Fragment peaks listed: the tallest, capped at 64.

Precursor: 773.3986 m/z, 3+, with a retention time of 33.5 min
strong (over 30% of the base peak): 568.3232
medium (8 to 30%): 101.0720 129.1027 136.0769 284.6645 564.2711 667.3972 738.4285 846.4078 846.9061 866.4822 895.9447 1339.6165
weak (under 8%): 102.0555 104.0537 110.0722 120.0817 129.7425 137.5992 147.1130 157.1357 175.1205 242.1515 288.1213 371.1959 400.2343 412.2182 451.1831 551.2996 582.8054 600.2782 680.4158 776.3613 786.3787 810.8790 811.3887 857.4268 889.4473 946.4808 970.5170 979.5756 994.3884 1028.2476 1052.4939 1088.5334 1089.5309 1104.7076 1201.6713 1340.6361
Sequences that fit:
1) YGITEPDLYSAELQAVPAGPAR | secure
Modified residues: none
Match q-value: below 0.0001
Protein match: M18 family aminopeptidase (C3Y92_06885, A0A4P6HJE5)
Position in protein: 245-266
Ions assigned:
y6	568.3232
y8	738.4285
y6++	284.6645
y7	667.3972
y9	866.4822
b12	1339.6165
b5	564.2711
immonium Y	136.0769
immonium Q	101.0720
b7	776.3613
b8	889.4473
y4	400.2343
int(LQ)	242.1515
y1	175.1205
y10	979.5756
y6-NH3	551.2996
int(YSAE)	451.1831
b9	1052.4939
int(ELQ)	371.1959
immonium E	102.0555
int(SAE)	288.1213

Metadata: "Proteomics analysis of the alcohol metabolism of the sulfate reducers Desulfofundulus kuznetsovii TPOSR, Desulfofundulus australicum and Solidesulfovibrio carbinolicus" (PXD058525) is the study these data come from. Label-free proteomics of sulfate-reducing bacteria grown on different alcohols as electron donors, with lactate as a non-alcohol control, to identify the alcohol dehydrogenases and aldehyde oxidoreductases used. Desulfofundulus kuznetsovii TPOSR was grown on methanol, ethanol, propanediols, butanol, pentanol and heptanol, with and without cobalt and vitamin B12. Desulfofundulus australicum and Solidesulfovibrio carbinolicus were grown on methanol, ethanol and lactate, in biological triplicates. Sample conditions: material: cells; genotype: wild type; treatment: electron donor: ethanol; dose: 20 mM; medium: sulfate basal medium with cobalt and vitamin B12; time: mid-exponential phase. Enzyme used for proteolysis: trypsin. Recorded with HCD fragmentation (instrument: Orbitrap Exploris 480).